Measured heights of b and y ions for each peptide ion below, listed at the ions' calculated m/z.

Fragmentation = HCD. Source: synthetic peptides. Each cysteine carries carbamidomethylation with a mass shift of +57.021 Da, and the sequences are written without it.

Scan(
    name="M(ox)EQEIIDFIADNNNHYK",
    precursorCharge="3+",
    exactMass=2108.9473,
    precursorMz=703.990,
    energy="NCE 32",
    mz=[147.113, 277.085, 310.176, 395.186, 405.144, 447.235, 452.699, 488.218, 534.186, 544.760, 561.278, 618.294, 647.271, 675.321, 675.807, 732.349, 760.355, 788.891, 789.364, 853.413, 875.382, 904.391, 917.442, 975.428, 1022.450, 1088.512, 1235.580, 1350.607, 1463.691],
    intensity=[1000, 1800, 1500, 500, 1800, 1400, 500, 1700, 3000, 900, 600, 900, 3000, 1000, 700, 900, 700, 500, 2500, 200, 2400, 3701, 100, 9999, 700, 2199, 900, 1200, 400],
    annotation=["y1", "b2", "y2", "y6^2", "b3", "y3", "y7^2", "y8^2", "b4", "y9^2", "y4", "y10^2", "b5", "y5", "y11^2", "y12^2", "b6", "y13^2", "y6", "y14^2", "b7", "y7", "y15^2", "y8", "b8", "y9", "y10", "y11", "y12"]
)

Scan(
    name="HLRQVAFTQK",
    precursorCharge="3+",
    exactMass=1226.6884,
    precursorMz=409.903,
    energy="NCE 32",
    mz=[147.113, 204.129, 251.150, 268.159, 275.171, 317.693, 353.211, 376.219, 407.251, 426.746, 477.269, 489.280, 523.287, 535.310, 541.299, 545.822, 594.325, 634.378, 693.393, 705.415, 852.484, 953.532],
    intensity=[2500, 700, 1000, 1500, 500, 3798, 9999, 700, 800, 4099, 1800, 400, 700, 800, 200, 1400, 600, 1100, 100, 3798, 1999, 400],
    annotation=["y1", "b3^2", "b2", "b4^2", "y2", "b5^2", "b6^2", "y3", "b3", "b7^2", "b8^2", "y8^2", "y4", "b4", "b9^2", "y9^2", "y5", "b5", "y6", "b6", "b7", "b8"]
)

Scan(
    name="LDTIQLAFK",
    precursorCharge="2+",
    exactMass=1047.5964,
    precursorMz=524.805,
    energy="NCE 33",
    mz=[147.113, 229.118, 294.181, 330.166, 360.226, 365.218, 410.750, 443.250, 478.302, 571.309, 606.361, 684.393, 719.445, 820.493, 935.520],
    intensity=[2700, 7900, 4399, 3200, 200, 4699, 200, 400, 4799, 1200, 8197, 200, 4699, 9999, 7900],
    annotation=["y1", "b2", "y2", "b3", "y6^2", "y3", "y7^2", "b4", "y4", "b5", "y5", "b6", "y6", "y7", "y8"]
)

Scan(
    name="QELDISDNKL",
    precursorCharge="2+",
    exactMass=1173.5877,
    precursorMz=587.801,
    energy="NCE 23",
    mz=[132.102, 258.108, 260.197, 371.193, 374.240, 459.251, 486.219, 489.267, 576.299, 599.304, 689.383, 801.362, 804.410, 915.405, 917.494, 1043.500, 1046.536],
    intensity=[1300, 2800, 3100, 800, 1700, 1000, 900, 1300, 9999, 600, 3501, 300, 3999, 6498, 4699, 800, 700],
    annotation=["y1", "b2", "y2", "b3", "y3", "y8^2", "b4", "y4", "y5", "b5", "y6", "b7", "y7", "b8", "y8", "b9", "y9"]
)

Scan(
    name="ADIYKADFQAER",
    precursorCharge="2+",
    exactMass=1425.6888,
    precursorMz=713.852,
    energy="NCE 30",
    mz=[175.119, 187.071, 300.155, 304.162, 375.199, 463.219, 482.746, 503.257, 564.278, 591.314, 620.820, 650.326, 662.351, 678.333, 765.353, 777.378, 836.390, 964.485, 1052.505, 1123.542, 1127.548, 1240.632, 1252.584],
    intensity=[1700, 500, 4099, 1300, 500, 600, 3100, 500, 3701, 300, 2600, 3000, 800, 900, 3300, 600, 9999, 5200, 200, 300, 2400, 200, 300],
    annotation=["y1", "b2", "b3", "y2", "y3", "b4", "y8^2", "y4", "y9^2", "b5", "y10^2", "y5", "b6", "y11^2", "y6", "b7", "y7", "y8", "b9", "b10", "y9", "y10", "b11"]
)

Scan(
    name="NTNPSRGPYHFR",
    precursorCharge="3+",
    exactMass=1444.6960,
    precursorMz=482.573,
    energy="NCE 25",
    mz=[175.119, 216.098, 330.141, 459.246, 510.262, 558.789, 615.810, 666.334],
    intensity=[200, 2300, 200, 100, 200, 9999, 8100, 1200],
    annotation=["y1", "b2", "b3", "y3", "y8^2", "y9^2", "y10^2", "y11^2"]
)

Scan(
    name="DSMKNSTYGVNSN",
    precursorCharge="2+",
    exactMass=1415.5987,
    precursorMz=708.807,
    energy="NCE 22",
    mz=[133.061, 203.066, 220.093, 334.136, 433.204, 462.202, 490.226, 492.708, 542.242, 576.245, 599.264, 607.777, 642.780, 651.293, 653.289, 663.277, 754.337, 764.324, 841.369, 927.388, 955.412, 984.409, 1083.478, 1197.521, 1214.547, 1284.552],
    intensity=[1800, 1300, 6401, 9999, 900, 800, 4399, 900, 1300, 700, 2199, 1500, 7499, 400, 3000, 1500, 900, 2199, 400, 4099, 600, 1800, 7402, 2600, 100, 500],
    annotation=["y1", "b2", "y2", "y3", "y4", "b4", "y5", "b9^2", "b10^2", "b5", "b11^2", "y11^2", "b12^2", "y12^2", "y6", "b6", "y7", "b7", "y8", "b8", "y9", "b9", "b10", "b11", "y11", "b12"]
)

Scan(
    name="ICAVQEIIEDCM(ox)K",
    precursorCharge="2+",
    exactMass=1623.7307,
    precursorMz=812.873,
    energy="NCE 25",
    mz=[147.113, 274.122, 294.148, 345.159, 444.228, 454.179, 569.206, 572.286, 591.263, 640.797, 676.315, 698.248, 701.329, 756.331, 811.332, 814.413, 924.417, 927.497, 1053.459, 1056.539, 1171.566, 1181.518, 1280.586, 1351.623, 1511.654],
    intensity=[400, 7001, 500, 9999, 4799, 1899, 3501, 1600, 200, 200, 200, 5800, 3200, 2199, 7201, 3300, 4599, 1300, 5097, 600, 300, 7797, 3501, 5800, 200],
    annotation=["y1", "b2", "y2", "b3", "b4", "y3", "y4", "b5", "y9^2", "y10^2", "y11^2", "y5", "b6", "y12^2", "y6", "b7", "y7", "b8", "y8", "b9", "b10", "y9", "y10", "y11", "y12"]
)